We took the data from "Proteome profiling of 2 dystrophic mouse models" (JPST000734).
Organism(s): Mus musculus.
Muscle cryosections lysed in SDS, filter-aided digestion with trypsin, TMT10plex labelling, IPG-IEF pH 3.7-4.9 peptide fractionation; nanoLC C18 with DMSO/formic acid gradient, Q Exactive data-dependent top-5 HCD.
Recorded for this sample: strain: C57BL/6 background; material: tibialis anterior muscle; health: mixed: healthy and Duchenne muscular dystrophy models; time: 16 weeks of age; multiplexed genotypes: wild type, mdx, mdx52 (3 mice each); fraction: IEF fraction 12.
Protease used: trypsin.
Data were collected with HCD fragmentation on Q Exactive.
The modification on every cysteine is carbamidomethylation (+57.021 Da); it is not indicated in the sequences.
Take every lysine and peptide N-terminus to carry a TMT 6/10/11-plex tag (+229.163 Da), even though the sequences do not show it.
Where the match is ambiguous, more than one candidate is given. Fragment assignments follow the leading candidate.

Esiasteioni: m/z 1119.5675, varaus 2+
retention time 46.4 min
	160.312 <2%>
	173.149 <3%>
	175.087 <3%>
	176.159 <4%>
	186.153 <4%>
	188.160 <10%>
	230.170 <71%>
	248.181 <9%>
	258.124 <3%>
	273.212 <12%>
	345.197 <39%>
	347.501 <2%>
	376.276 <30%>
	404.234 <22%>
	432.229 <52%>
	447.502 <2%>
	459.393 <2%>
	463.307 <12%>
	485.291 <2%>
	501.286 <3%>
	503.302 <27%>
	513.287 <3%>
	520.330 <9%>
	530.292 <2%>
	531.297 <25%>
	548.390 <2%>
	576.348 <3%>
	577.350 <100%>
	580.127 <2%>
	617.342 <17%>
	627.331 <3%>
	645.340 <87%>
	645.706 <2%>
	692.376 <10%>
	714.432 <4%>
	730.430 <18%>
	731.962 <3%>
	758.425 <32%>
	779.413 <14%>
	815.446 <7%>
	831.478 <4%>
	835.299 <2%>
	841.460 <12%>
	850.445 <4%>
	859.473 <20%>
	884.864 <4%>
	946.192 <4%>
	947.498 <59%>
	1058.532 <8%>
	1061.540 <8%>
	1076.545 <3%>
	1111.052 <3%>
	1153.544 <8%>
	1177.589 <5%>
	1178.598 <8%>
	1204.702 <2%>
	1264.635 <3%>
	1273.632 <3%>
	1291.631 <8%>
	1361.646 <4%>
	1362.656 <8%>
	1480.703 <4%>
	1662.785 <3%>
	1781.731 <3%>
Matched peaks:
  376.276 y1 +K
  463.307 y2 +S
  520.330 y3 +G
  577.350 y4 +G
  692.376 y5 +D
  779.413 y6 +S
  850.445 y7 +A
  947.498 y8 +P
  1076.545 y9 +E
  1177.589 y10 +T
  1480.703 y12 +TW(ox)
  345.197 b1 +D
  432.229 b2 +S
  531.297 b3 +V
  645.340 b4 +N
  758.425 b5 +L
  859.473 b6 +T
  1061.540 b7 +W(ox)
  1291.631 b9 +TE
  1058.532 y9-H2O
  1361.646 y11-H2O
  513.287 b3-H2O
  627.331 b4-H2O
  841.460 b6-H2O
  1273.632 b9-H2O
  404.234 a2
  503.302 a3
  617.342 a4
  730.430 a5
  831.478 a6
  1111.052 parent-NH3(2+)
  230.170 tag ion
Sequences that fit: {"DSVNLTW(ox)TEPASDGGSK": 0.90}
Modified residues: oxidation on W7
Molecular formula: C90[13C]8H154N22[15N]2O35
Calculated mass: 2237.1218 Da
Mass error: -0.6 ppm
Bond coverage: 16 of 16
Protein's organism: Mus musculus
Neutral mass: 2237.120 Da
Stretches of unproven order: none